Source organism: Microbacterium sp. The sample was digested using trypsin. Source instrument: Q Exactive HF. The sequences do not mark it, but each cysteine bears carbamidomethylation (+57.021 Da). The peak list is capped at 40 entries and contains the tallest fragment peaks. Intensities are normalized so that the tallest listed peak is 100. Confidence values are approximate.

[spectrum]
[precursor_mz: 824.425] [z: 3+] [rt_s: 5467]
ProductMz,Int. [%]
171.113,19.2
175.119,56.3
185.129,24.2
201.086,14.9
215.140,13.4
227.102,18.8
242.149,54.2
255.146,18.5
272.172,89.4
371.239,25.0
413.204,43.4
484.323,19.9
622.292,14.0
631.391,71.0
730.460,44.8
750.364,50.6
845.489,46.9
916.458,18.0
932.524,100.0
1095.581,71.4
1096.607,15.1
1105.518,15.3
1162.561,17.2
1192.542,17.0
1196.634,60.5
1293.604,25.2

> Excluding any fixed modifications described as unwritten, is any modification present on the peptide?
No.

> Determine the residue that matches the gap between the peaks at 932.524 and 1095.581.
Taking the difference yields 163.057, in agreement with tyrosine (Y), residue mass 163.063.

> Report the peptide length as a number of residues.
Residues: 22.

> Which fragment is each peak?
175.12 [y1 +R], 272.17 [y2 +P], 371.24 [y3 +V], 484.32 [y4 +L], 631.39 [y5 +F], 730.46 [y6 +V], 845.49 [y7 +D], 932.52 [y8 +S], 1095.58 [y9 +Y], 1196.63 [y10 +T], 622.29 [b6], 750.36 [b7 +Q], 1162.56 [b11], 255.15 [y2-NH3], 215.14 [internal-LT], 413.20 [internal-PTVD]

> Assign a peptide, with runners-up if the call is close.
MKFSGAQPTVDLTYSDVFLVPR (prob. 99%)

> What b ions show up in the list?
b6, b7 and b11.

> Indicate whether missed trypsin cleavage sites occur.
1 missed: after K2.